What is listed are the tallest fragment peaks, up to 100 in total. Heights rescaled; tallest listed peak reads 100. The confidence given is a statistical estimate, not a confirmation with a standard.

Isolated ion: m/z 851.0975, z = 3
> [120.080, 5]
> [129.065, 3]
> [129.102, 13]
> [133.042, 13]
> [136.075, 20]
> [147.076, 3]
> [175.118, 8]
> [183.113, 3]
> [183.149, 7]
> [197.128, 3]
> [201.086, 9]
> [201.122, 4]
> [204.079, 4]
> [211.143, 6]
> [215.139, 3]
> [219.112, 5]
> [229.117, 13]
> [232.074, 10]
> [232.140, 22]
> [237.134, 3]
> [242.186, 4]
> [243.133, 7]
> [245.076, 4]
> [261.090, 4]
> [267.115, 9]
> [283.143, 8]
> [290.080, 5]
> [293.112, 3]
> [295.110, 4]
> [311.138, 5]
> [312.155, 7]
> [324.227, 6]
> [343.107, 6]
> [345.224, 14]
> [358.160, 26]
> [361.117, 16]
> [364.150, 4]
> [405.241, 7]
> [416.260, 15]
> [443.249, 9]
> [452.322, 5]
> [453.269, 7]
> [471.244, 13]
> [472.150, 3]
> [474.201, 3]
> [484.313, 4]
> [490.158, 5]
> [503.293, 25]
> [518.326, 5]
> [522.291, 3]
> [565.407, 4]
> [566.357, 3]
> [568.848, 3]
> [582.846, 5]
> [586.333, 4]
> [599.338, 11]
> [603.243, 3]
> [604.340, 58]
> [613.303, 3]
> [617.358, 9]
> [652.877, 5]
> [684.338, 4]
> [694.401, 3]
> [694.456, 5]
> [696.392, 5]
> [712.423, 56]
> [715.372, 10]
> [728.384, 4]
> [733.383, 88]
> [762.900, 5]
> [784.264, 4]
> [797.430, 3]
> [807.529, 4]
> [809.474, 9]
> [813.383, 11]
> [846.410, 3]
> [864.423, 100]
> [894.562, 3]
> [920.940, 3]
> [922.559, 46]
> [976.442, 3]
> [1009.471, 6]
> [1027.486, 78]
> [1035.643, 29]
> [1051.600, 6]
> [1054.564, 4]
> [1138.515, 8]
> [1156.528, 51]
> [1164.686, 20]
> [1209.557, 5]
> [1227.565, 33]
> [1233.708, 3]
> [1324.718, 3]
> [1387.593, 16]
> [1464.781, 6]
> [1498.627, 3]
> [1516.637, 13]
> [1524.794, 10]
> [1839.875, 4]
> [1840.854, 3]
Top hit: LDEIKIPIIEC[+57.0215]AEYMETSALGR - confident
Modified residues: carbamidomethylation on C11 | Molecular formula: C111H183N27O37S2 | Calculated mass: 2550.2710 Da | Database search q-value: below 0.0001 | Precursor neutral mass: 2550.271 Da | Order not shown by the fragments: L1-D2
Peak annotations: 133.042 (immonium C(cam)), 136.075 (immonium Y), 175.118 (y1+), 183.149 (IP-CO internal), 201.086 (AE internal), 201.122 (a2+), 204.079 (C[+57.0215]A-CO internal), 211.143 (IP internal), 215.139 (EI-CO internal), 229.117 (b2+), 232.074 (C[+57.0215]A internal), 232.140 (y2+), 242.186 (IK internal), 243.133 (EI internal), 245.076 (DE internal), 261.090 (ME internal), 267.115 (YM-CO internal), 290.080 (EC[+57.0215] internal), 293.112 (EY internal), 295.110 (YM internal), 324.227 (IPI internal), 343.107 (EC[+57.0215]A-H2O internal), 345.224 (y3+), 358.160 (b3+), 361.117 (EC[+57.0215]A internal), 364.150 (AEY internal), 405.241 (b7++), 416.260 (y4+), 443.249 (a4+), 452.322 (IKIP internal), 453.269 (b8-NH3++), 471.244 (b4+), 474.201 (IEC[+57.0215]A internal), 484.313 (EIKI internal), 490.158 (EC[+57.0215]AE internal), 503.293 (y5+), 518.326 (b9++), 582.846 (b10++), 586.333 (y6-H2O+), 599.338 (b5+), 604.340 (y6+), 613.303 (PIIEC[+57.0215] internal), 684.338 (PIIEC[+57.0215]A internal), 712.423 (b6+), 715.372 (y7-H2O+), 733.383 (y7+), 762.900 (b13++), 809.474 (b7+), 846.410 (y8-H2O+), 864.423 (y8+), 894.562 (a8+), 922.559 (b8+), 1009.471 (y9-H2O+), 1027.486 (y9+), 1035.643 (b9+), 1138.515 (y10-H2O+), 1156.528 (y10+), 1164.686 (b10+), 1209.557 (y11-H2O+), 1227.565 (y11+), 1324.718 (b11+), 1387.593 (y12+), 1498.627 (y13-H2O+), 1516.637 (y13+), 1524.794 (b13+)

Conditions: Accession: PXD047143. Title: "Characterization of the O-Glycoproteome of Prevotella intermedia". In terms of species, the sample is from Prevotella intermedia ATCC 25611 = DSM 20706. The sample: strain: ATCC 25611. Proteins were cut into peptides with trypsin. Instrument for these spectra: Orbitrap Fusion Lumos.